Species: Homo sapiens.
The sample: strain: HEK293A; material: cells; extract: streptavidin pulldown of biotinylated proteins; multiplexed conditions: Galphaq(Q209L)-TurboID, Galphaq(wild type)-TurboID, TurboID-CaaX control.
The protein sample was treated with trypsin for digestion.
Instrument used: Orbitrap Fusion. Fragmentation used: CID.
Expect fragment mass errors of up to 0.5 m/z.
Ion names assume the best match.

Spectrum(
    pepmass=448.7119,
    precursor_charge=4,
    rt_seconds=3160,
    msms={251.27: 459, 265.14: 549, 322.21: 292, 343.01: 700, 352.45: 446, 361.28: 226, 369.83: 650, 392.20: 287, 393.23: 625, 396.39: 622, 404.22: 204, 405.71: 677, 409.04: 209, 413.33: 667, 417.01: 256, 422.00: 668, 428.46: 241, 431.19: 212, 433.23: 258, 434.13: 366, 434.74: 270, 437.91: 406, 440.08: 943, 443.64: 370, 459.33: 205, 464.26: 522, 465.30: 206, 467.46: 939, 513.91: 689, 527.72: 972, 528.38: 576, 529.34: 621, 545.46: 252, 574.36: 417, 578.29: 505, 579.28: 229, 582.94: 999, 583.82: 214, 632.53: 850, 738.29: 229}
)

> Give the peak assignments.
322.21 = y2 +FR | 393.23 = y3 +A | 464.26 = y4 +A | 578.29 = y5 +N | 738.29 = y6 +C[Carbamidomethyl] | 369.83 = y6 2+ | 582.94 = y9 2+ +C[Carbamidomethyl]EH | 632.53 = y10 2+ +V | 392.20 = b1 +[TMTpro]-S | 529.34 = b2 +H | 265.14 = b2 2+ | 459.33 = b5 2+ +VC[Carbamidomethyl]E | 527.72 = b6 2+ +H | 465.30 = y4 M+1 | 579.28 = y5 M+1

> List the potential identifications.
#1 [TMTpro]-SHVC[Carbamidomethyl]EHC[Carbamidomethyl]NAAFR (confidence 0.99)